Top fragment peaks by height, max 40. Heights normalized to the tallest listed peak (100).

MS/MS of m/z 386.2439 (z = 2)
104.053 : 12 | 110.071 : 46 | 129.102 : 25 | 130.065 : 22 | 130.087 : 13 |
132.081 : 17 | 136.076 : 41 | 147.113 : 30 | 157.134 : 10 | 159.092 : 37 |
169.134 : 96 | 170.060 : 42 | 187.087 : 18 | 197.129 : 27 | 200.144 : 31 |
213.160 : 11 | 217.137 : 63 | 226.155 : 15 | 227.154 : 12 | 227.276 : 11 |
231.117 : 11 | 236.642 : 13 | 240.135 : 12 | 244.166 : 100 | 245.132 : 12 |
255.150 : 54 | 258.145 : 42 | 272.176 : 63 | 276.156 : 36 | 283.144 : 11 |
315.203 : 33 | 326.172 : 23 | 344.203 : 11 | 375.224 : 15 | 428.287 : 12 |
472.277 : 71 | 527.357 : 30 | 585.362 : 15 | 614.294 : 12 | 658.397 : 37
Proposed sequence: IMVLAPK
Assignment confidence: near certain
Precursor mass error: +1.1 ppm | Bond coverage: 6 of 6 | Precursor neutral mass: 770.473 Da | Termini: one end was not made by the enzyme
Fragment assignments:
ion	m/z
y1 +K	147.113
y2 +P	244.166
y3 +A	315.203
y4 +L	428.287
y5 +V	527.357
y6 +M	658.397
b2 +IM	245.132
b3 +V	344.203
y1-H2O	129.102
y1-NH3	130.087
y2-H2O	226.155
a2	217.137
immonium M	104.053

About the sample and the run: Proteolysis was carried out with trypsin. Ions fragmented via HCD.